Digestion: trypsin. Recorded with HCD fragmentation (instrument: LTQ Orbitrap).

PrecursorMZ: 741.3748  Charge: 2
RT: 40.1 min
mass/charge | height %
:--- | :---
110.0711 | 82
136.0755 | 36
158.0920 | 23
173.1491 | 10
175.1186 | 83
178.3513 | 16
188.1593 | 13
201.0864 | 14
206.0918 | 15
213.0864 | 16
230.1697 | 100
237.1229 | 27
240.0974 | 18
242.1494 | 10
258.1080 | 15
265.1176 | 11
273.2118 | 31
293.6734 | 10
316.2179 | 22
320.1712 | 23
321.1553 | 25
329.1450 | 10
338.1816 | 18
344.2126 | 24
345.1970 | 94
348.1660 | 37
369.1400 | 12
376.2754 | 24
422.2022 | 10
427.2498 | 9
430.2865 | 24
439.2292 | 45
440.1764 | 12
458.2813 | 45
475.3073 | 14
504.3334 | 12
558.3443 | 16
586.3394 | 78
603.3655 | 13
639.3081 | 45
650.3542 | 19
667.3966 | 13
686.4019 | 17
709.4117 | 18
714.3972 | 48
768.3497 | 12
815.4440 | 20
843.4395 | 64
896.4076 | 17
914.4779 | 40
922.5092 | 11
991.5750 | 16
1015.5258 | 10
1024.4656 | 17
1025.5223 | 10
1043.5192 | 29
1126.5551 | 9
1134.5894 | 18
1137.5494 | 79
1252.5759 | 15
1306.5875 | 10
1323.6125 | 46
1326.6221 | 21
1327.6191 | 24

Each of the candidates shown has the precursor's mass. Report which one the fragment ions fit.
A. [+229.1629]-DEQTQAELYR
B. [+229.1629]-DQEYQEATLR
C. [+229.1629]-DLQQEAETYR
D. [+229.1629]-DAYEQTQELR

It is C, [+229.1629]-DLQQEAETYR.

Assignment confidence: 99%
Annotation: y1 at 175.1186; y2 at 338.1816; y3 at 439.2292; y5 at 639.3081; y6 at 768.3497; y7 at 896.4076; y8 at 1024.4656; y9 at 1137.5494; b1 at 345.1970; b2 at 458.2813; b3 at 586.3394; b4 at 714.3972; b5 at 843.4395; b6 at 914.4779; b7 at 1043.5192; y1-NH3 at 158.0920; y2-H2O at 320.1712; y2-NH3 at 321.1553; y3-NH3 at 422.2022; b8-H2O at 1126.5551; a2 at 430.2865; a3 at 558.3443; a4 at 686.4019; a5 at 815.4440; a7 at 1015.5258; EA internal at 201.0864; TY-CO internal at 237.1229; QE-H2O internal at 240.0974; LQ internal at 242.1494; QE internal at 258.1080; TY internal at 265.1176; QEA internal at 329.1450; imm Y at 136.0755; tag ion at 230.1697